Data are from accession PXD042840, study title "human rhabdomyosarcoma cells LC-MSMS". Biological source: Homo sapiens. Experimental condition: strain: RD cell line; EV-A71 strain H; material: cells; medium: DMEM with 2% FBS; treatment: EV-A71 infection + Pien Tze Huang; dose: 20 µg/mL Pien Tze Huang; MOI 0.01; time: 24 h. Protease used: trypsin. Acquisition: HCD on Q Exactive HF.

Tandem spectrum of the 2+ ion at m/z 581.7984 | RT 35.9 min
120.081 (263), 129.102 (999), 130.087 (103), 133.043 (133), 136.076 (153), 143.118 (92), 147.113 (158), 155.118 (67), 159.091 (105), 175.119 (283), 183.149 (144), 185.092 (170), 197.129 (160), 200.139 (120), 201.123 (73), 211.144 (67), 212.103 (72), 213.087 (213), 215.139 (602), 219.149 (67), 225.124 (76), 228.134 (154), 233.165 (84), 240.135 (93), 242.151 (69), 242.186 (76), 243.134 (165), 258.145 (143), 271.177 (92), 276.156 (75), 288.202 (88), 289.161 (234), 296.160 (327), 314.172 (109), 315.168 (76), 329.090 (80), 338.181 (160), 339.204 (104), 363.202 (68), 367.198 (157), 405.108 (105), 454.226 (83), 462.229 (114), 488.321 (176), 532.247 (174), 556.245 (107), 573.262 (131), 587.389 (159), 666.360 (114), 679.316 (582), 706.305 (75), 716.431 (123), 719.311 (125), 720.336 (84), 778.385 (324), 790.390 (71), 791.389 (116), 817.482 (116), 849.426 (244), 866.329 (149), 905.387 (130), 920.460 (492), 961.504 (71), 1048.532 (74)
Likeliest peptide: EIAAVFQDNR, 99%
Calculated monoisotopic mass: 1161.5778 Da | Error: +3.8 ppm | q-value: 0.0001 | From protein: Large ribosomal subunit protein uL10m (MRPL10, Q7Z7H8) | Organism: Homo sapiens
Fragment ions:
* 120.081 = imm(F)
* 175.119 = y(1)
* 215.139 = a(2)
* 225.124 = b(2)-18
* 242.151 = int. AAV
* 243.134 = b(2)
* 289.161 = y(2)
* 296.160 = b(3)-18
* 314.172 = b(3)
* 367.198 = b(4)-18
* 532.247 = y(4)
* 679.316 = y(5)
* 778.385 = y(6)
* 849.426 = y(7)
* 920.460 = y(8)